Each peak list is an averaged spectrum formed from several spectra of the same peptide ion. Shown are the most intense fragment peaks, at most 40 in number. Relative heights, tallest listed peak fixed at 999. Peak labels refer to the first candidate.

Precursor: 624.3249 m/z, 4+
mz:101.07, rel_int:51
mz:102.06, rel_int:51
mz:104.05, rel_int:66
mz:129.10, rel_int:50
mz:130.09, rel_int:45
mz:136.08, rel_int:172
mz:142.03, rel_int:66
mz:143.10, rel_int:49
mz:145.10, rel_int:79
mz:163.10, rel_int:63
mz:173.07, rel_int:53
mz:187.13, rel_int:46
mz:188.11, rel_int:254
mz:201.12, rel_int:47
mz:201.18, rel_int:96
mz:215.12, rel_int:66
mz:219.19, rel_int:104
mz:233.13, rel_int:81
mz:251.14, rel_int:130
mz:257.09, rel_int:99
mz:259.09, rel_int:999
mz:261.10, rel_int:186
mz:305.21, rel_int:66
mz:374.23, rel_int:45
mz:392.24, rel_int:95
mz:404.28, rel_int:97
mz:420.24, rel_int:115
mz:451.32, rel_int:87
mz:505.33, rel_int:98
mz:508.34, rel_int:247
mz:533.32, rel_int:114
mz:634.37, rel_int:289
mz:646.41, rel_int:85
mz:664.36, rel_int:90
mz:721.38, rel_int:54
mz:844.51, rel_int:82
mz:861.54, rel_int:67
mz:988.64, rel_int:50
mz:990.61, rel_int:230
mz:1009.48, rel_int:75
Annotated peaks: 101.07 (Imm-Q); 102.06 (Imm-E); 104.05 (Imm-M); 136.08 (Imm-Y); 305.21 (cleaved tag); 392.24 (a1); 420.24 (b1); 451.32 (y1); 505.33 (a2); 508.34 (y2); 533.32 (b2); 664.36 (b3); 721.38 (b4); 1009.48 (b6)
Candidates:
#1 [iTRAQ8plex]-DLMGC[Carbamidomethyl]QVVTTEGYDLGK[iTRAQ8plex] (confidence 0.90)
Modified residues: an iTRAQ 8-plex tag on the N-terminus, carbamidomethylation on C5 and an iTRAQ 8-plex tag on K17; Chemical formula: C93[13C]14H176N26[15N]2O35S2; Cleavages seen: 7 of 16; Taxon: Escherichia coli; Order not shown by the fragments: C5-Q6, V7-L15

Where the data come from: The material is from Escherichia coli. Fragmentation type: HCD.